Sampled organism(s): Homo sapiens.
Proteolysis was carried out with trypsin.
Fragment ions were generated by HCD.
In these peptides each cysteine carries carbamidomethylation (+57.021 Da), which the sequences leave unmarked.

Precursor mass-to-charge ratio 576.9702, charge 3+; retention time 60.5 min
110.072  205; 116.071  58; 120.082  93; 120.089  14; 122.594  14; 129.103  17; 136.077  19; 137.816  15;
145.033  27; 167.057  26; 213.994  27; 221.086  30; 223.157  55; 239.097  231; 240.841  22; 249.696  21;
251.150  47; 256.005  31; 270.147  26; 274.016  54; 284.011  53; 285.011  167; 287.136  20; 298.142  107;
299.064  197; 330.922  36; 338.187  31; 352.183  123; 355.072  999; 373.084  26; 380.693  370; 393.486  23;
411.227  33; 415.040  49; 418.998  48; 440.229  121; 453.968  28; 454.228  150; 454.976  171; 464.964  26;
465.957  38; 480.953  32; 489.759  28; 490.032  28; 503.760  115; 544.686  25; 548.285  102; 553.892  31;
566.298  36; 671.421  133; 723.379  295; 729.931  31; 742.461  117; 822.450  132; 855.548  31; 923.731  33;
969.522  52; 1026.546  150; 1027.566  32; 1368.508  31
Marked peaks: H immonium = 110.072, F immonium = 120.082, a2 = 223.157, b2 = 251.150, a3 = 338.187, b6 2+ = 352.183, b7 2+ = 380.693, b8 2+ = 454.228, b9 2+ = 503.760, b5-H2O = 548.285, b5 = 566.298, y6 = 723.379, y7 = 822.450, y8 = 969.522, y9 = 1026.546
Interpretation: HLDLSHGFVFSLNSR, 90%
Chemical formula: C78H117N23O22
Bond coverage: 6 of 14